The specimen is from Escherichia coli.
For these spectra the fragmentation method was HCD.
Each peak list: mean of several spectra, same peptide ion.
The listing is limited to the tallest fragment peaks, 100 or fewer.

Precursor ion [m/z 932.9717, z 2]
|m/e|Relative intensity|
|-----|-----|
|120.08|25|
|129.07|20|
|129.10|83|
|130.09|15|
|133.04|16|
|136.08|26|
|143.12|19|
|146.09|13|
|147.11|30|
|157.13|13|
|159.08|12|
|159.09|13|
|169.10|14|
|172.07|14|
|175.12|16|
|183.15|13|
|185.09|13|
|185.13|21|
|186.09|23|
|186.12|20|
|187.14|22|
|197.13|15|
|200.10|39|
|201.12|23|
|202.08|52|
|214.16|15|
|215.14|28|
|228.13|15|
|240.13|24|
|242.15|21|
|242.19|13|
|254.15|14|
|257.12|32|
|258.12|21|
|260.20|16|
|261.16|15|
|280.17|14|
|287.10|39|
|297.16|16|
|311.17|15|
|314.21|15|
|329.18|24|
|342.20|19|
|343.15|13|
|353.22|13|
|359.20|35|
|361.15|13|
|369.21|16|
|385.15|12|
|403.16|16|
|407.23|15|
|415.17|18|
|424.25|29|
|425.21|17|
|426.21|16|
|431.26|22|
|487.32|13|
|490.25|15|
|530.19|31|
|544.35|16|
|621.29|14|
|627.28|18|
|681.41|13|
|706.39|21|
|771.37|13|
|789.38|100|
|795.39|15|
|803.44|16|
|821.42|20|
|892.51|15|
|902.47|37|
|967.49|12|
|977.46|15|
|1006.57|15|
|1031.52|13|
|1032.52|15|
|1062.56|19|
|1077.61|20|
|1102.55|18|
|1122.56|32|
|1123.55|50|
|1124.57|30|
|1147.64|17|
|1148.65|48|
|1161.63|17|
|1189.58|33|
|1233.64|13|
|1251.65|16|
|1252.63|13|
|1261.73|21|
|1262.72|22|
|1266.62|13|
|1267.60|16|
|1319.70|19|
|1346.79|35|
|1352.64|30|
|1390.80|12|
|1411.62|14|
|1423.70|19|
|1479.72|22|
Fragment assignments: 129.10 is y1-18; 130.09 is y1-17; 136.08 is immonium Y; 147.11 is y1; 159.08 is b2; 242.15 is GLA internal; 242.19 is y2-18; 254.15 is b3-18; 260.20 is y2; 311.17 is b4-18; 329.18 is b4; 415.17 is PAMD internal; 424.25 is b5-18; 490.25 is y4; 530.19 is PAMDD internal; 621.29 is y5; 771.37 is y7-18; 789.38 is y7; 902.47 is y8; 1031.52 is y9; 1032.52 is y9 isotope; 1102.55 is y10; 1189.58 is y11; 1352.64 is y12; 1423.70 is y13
Hits:
#1 ASLGLAYSAELPAMDDLK: 99%
Mods: none
Molecular formula: C82H133N19O28S
Theoretical neutral mass: 1863.9288 Da
Matched intensity: 31%
Cleavages seen: 13 of 17
Protein: Universal stress protein F (uspF, P37903)
Protein positions: 48-65
Taxon: Escherichia coli